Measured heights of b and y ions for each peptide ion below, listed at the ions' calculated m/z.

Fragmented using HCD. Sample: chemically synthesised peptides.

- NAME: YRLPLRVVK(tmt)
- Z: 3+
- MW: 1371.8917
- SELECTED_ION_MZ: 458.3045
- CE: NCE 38
# ProductMz	norm. int.	annotation
320.17	18.2	b2
376.28	100.0	y1
400.25	27.3	b6 2+
433.26	29.5	b3
449.78	4.5	b7 2+
470.83	56.8	y6 2+
475.34	52.3	y2
527.37	58.0	y7 2+
574.41	29.5	y3
643.39	13.6	b5

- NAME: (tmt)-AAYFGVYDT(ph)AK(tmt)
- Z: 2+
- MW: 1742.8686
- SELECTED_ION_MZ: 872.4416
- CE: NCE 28
# ProductMz	norm. int.	annotation
301.21	31.0	b1
372.24	41.0	b2
376.28	54.0	y1
447.31	100.0	y2
535.31	42.0	b3
682.38	22.0	b4
739.40	20.0	b5
838.47	43.0	b6
906.42	10.0	y5
1001.53	14.0	b7
1062.51	8.0	y7
1116.56	36.0	b8
1209.58	8.0	y8

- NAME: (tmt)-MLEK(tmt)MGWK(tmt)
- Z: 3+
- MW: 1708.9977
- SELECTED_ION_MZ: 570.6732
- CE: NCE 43
# ProductMz	norm. int.	annotation
361.21	100.0	b1
376.28	90.0	y1
474.29	47.0	b2
480.80	29.0	b4 2+
546.32	15.0	b5 2+
554.34	35.0	y5 2+
562.36	33.0	y2
574.83	25.0	b6 2+
603.34	55.0	b3
618.86	13.0	y6 2+
619.38	96.0	y3
667.87	7.0	b7 2+
675.40	37.0	y7 2+
750.42	58.0	y4
960.60	3.0	b4

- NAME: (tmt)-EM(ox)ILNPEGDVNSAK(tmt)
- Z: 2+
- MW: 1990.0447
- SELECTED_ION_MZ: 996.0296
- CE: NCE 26
# ProductMz	norm. int.	annotation
359.21	33.3	b1
376.28	50.0	y1
447.31	16.7	y2
506.25	16.7	b2
534.34	25.0	y3
619.33	33.3	b3
648.39	25.0	y4
732.42	50.0	b4
747.46	58.3	y5
846.46	100.0	b5
919.50	33.3	y7
1072.55	16.7	b7
1145.60	83.3	y9
1244.60	16.7	b9
1259.64	33.3	y10
1372.73	16.7	y11

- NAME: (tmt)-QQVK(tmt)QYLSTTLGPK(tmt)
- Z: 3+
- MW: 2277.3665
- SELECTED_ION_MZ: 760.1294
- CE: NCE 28
# ProductMz	norm. int.	annotation
237.17	1.9	y2 2+
358.23	9.6	b1
376.28	15.4	y1
471.81	17.3	b4 2+
473.33	48.1	y2
486.29	5.8	b2
530.35	100.0	y3
535.84	25.0	b5 2+
585.36	3.8	b3
617.37	57.7	b6 2+
643.43	38.5	y4
673.91	90.4	b7 2+
717.43	46.1	b8 2+
744.48	26.9	y5
767.95	38.5	b9 2+
818.48	71.1	b10 2+
845.53	13.5	y6
847.52	13.5	y11 2+
875.02	57.7	b11 2+
897.05	5.8	y12 2+
903.53	51.9	b12 2+
932.56	30.8	y7
961.08	11.5	y13 2+
1045.65	11.5	y8

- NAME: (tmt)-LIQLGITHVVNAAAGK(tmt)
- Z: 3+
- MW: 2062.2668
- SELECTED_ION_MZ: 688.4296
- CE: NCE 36
# ProductMz	norm. int.	annotation
343.25	21.3	b1
376.28	62.6	y1
433.30	33.3	y2
456.34	8.0	b2
504.33	36.0	y3
553.35	68.0	b8 2+
575.37	45.3	y4
584.40	9.3	b3
602.88	52.0	b9 2+
646.41	25.3	y5
652.42	12.0	b10 2+
697.48	12.0	b4
709.44	12.0	b11 2+
754.50	30.7	b5
760.45	69.3	y6
859.52	100.0	y7
867.59	40.0	b6
968.63	77.3	b7

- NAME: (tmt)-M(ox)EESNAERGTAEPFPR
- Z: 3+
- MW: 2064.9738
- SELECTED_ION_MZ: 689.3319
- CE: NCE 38
# ProductMz	norm. int.	annotation
175.12	18.0	y1
258.65	3.0	y4 2+
272.17	18.0	y2
377.21	3.0	b1
419.24	2.0	y3
506.25	3.0	b2
515.78	17.0	y9 2+
516.29	100.0	y4
580.30	1.0	y10 2+
596.78	2.0	b8 2+
615.81	2.0	y11 2+
645.34	5.0	y5
672.84	6.0	y12 2+
711.33	3.0	b11 2+
716.37	19.0	y6
775.85	11.0	b12 2+
780.87	8.0	y14 2+
817.42	3.0	y7
824.38	1.0	b13 2+
836.37	4.0	b5
845.40	11.0	y15 2+
874.44	13.0	y8
897.91	3.0	b14 2+
907.40	1.0	b6